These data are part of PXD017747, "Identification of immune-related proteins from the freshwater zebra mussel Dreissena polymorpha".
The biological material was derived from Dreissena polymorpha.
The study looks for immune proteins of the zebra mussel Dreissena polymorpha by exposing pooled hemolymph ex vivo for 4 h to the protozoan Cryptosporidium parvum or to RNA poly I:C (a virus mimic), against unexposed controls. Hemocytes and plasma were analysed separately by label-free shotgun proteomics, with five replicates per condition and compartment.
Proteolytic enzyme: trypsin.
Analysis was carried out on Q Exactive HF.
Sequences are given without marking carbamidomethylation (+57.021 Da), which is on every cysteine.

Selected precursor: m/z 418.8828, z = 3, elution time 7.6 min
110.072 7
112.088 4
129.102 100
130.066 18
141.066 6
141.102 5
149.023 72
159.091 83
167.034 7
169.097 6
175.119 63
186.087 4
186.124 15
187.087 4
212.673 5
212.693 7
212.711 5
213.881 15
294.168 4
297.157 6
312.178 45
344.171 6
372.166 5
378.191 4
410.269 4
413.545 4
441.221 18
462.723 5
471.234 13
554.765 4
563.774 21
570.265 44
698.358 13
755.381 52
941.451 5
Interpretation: KGGAWGKEEHR
Match probability: 0.99
Also possible: none
Chemical formula: C54H83N19O16
Monoisotopic mass: 1253.6265 Da
Precursor error: +0.0 ppm
Intensity explained: 62%
Protein match: Galectin (DPMN_087444, A0A9D4KST6)
Protein's organism: Dreissena polymorpha
Measured neutral mass: 1253.627 Da
Residues whose order the peaks leave open: G3-A4
Ion assignments: immonium H = 110.072; immonium R-NH3 = 112.088; immonium W = 159.091; b2-NH3+ = 169.097; y1+ = 175.119; GGA internal = 186.087; b2+ = 186.124; y2-H2O+ = 294.168; b4-NH3+ = 297.157; y2+ = 312.178; GGAW internal = 372.166; y6++ = 378.191; y3+ = 441.221; y7-NH3++ = 462.723; y7++ = 471.234; y10-H2O++ = 554.765; y10++ = 563.774; y4+ = 570.265; y5+ = 698.358; y6+ = 755.381; y7+ = 941.451